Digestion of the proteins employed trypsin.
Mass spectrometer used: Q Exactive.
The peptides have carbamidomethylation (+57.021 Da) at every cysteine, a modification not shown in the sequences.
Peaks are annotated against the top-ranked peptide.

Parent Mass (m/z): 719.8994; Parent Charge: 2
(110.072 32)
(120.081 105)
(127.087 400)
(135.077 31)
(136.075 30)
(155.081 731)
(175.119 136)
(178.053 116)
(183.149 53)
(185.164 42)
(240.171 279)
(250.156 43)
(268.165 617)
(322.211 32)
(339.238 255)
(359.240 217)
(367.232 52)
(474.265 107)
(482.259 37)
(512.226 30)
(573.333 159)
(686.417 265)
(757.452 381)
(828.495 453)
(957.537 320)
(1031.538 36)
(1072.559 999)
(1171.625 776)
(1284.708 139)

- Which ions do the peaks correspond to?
  y1 +R 175.119, y3 +AL 359.240, y4 +D 474.265, y5 +V 573.333, y6 +L 686.417, y7 +A 757.452, y8 +A 828.495, y9 +E 957.537, y10 +D 1072.559, y11 +V 1171.625, y12 +I 1284.708, b2 +GP 155.081, b3 +I 268.165, b4 +V 367.232, b5 +D 482.259, b3-H2O 250.156, a2 127.087, a3 240.171, a4 339.238

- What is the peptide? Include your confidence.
  1. GPIVDEAALVDALR, probability 0.99

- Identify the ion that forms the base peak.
  m/z: 1072.559 | Ion: y10 | Description: the last 10 residues (DEAALVDALR), charge 1+

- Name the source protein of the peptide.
  Phosphoglycerate dehydrogenase (RAM_13840, A0A9R0NV95), residues 230 to 243.

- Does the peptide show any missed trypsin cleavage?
  Missed sites: 0.